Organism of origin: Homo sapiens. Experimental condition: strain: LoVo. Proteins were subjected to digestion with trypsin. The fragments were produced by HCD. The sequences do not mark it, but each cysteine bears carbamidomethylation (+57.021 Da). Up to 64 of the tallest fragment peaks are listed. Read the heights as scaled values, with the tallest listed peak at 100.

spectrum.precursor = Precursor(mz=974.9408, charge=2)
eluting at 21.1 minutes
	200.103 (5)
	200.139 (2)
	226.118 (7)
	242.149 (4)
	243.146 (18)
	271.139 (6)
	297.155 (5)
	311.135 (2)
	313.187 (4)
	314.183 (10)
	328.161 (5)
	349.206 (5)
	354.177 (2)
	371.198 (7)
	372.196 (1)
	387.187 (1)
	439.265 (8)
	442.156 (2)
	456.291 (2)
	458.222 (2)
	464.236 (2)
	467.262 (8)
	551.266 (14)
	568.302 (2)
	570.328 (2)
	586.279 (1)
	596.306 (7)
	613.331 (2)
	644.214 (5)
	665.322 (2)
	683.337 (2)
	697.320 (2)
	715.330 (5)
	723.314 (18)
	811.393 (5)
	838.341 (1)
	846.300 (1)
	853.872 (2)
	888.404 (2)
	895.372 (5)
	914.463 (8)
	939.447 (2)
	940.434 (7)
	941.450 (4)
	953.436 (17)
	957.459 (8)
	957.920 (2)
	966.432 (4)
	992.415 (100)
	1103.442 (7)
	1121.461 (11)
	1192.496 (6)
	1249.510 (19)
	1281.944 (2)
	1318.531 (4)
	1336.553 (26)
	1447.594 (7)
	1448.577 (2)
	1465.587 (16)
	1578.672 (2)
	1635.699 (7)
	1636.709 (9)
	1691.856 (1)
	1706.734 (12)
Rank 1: [Carbamyl]-AKAGLESGAEPGDGDSDTTK 95%
Chemical formula: C77H125N23O36
Precursor mass error: +0.7 ppm
Protein: H/ACA ribonucleoprotein complex subunit DKC1 (DKC1, O60832)
Organism: Homo sapiens
Annotated peaks: 992.415 [y10], 1336.553 [y14], 1249.510 [y13], 723.314 [y7], 243.146 [b2], 1465.587 [y15], 551.266 [y5], 1706.734 [y18], 1121.461 [y11], 314.183 [b3], 1636.709 [y17+i], 957.459 [b10], 467.262 [b5-17], 940.434 [b10-17], 1635.699 [y17], 596.306 [b6-17], 371.198 [b4], 1447.594 [y15-18], 226.118 [b2-17], 1103.442 [y11-18], 1192.496 [y12], 811.393 [b9-17], 297.155 [b3-17], 895.372 [y9], 349.206 [y3], 242.149 [int(AGL)], 1318.531 [y14-18], 966.432 [precursor-17^2], 354.177 [b4-17], 1448.577 [y15-17], 442.156 [int(PGDGD)], 853.872 [y18^2], 939.447 [b10-18], 683.337 [b7-17], 464.236 [y4], 613.331 [b6], 1578.672 [y16], 200.139 [int(KA)], 387.187 [int(GLES)], 838.341 [y8]